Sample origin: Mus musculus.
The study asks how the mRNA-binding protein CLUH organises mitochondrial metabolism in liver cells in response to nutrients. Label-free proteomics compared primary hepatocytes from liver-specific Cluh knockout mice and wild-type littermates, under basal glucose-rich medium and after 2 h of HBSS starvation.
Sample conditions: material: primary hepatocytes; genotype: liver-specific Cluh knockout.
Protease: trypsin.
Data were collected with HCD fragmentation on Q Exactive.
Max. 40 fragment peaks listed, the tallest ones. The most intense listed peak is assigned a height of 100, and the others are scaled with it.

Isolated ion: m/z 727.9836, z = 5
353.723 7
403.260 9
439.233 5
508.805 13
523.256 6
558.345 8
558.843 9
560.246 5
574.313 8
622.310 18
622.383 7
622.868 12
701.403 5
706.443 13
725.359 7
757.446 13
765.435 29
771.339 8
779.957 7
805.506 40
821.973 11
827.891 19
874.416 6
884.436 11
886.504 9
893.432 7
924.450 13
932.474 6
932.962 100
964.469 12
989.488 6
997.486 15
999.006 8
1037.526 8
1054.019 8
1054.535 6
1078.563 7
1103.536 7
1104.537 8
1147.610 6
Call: LSRHLVVPNVQTGQLEPLLSRFTEEEEQQMK
Conf.: 90%
Modifications: none
Elemental formula: C158H259N45O51S
Mass error: +1.1 ppm
Backbone bonds with an ion: 10 of 30
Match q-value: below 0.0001
Taxon: Mus musculus
Residues the ladder does not order: L1-V6, P8-N9, Q11-G13, L19-K31
Fragment ions: 353.72 [b6²⁺], 403.26 [b7²⁺], 439.23 [int(PNVQ)], 508.81 [b9²⁺], 558.35 [b10²⁺], 558.84 [b10²⁺ iso1], 622.31 [y15³⁺], 701.40 [b13²⁺], 706.44 [b6], 765.44 [b14²⁺], 805.51 [b7], 821.97 [b15²⁺], 827.89 [y13²⁺], 884.44 [y14²⁺], 886.50 [b16²⁺], 924.45 [y15-NH3²⁺], 932.96 [y15²⁺], 997.49 [y16²⁺], 1054.02 [y17²⁺]